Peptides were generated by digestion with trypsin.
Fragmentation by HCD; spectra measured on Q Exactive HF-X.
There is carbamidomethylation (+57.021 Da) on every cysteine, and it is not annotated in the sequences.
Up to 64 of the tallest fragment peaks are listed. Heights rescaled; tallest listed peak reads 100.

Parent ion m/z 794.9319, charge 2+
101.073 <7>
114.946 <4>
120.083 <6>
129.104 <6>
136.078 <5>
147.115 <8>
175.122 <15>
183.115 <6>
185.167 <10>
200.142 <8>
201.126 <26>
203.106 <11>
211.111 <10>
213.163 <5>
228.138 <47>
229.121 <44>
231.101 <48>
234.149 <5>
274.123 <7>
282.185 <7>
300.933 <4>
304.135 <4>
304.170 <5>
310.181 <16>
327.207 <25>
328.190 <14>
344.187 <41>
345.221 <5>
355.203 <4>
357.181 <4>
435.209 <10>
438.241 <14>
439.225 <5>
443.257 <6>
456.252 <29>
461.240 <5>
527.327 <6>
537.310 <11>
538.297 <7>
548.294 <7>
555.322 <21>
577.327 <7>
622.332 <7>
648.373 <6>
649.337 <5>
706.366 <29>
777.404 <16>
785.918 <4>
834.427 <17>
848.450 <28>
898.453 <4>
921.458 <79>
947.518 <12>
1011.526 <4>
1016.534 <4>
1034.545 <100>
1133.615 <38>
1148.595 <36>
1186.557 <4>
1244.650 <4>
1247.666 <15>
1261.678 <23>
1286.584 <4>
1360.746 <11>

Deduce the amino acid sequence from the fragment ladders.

The precursor ion at m/z 794.9319 carries charge 2+, so its neutral mass is 1587.849 Da.

The y series goes from the C-terminus, and its starting value is water plus a proton (19.018):
y1 175.122: +156.104 = R
y3 435.209: +260.087 = a mass that would fit E + M
y4 548.294: +113.085 = L/I
y5 649.337: +101.043 = T
y6 706.366: +57.029 = G
y7 834.427: +128.061 = Q
y8 921.458: +87.031 = S
y9 1034.545: +113.087 = L/I
y10 1133.615: +99.070 = V
y11 1261.678: +128.063 = Q
y12 1360.746: +99.068 = V
Step from the final y ion to the whole peptide (MH+): 228.11 = a mass that would fit D + L/I, or E + V, or M + P

Starting from a proton (1.007), the b series reads from the N-terminus:
b2 229.121: +228.114 = a mass that would fit D + L/I, or E + V
b3 328.190: +99.069 = V
b4 456.252: +128.062 = Q
b5 555.322: +99.070 = V

Partial sequence: {228.114}VQVLSQGTL{260.087}R. L = Leu or Ile.

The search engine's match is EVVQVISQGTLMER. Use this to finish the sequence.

EV accounts for the 228.114 gap (calc. 228.111).
ME accounts for the 260.087 gap (calc. 260.083).
Calculated mass 1587.829 Da; observed 1587.849 Da.

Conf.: near certain, 99%
Assignments: 175.122 is y1 +R | 435.209 is y3 +ME | 548.294 is y4 +L | 649.337 is y5 +T | 706.366 is y6 +G | 834.427 is y7 +Q | 921.458 is y8 +S | 1034.545 is y9 +I | 1133.615 is y10 +V | 1261.678 is y11 +Q | 1360.746 is y12 +V | 229.121 is b2 +EV | 328.190 is b3 +V | 456.252 is b4 +Q | 555.322 is b5 +V | 1016.534 is y9-H2O | 1244.650 is y11-NH3 | 622.332 is y11-H2O++ | 211.111 is b2-H2O | 310.181 is b3-H2O | 438.241 is b4-H2O | 439.225 is b4-NH3 | 537.310 is b5-H2O | 538.297 is b5-NH3 | 201.126 is a2 | 527.327 is a5 | 185.167 is internal VI-CO | 200.142 is internal VQ-CO | 213.163 is internal VI | 228.138 is internal VQ | 327.207 is internal VVQ | 101.073 is Q immonium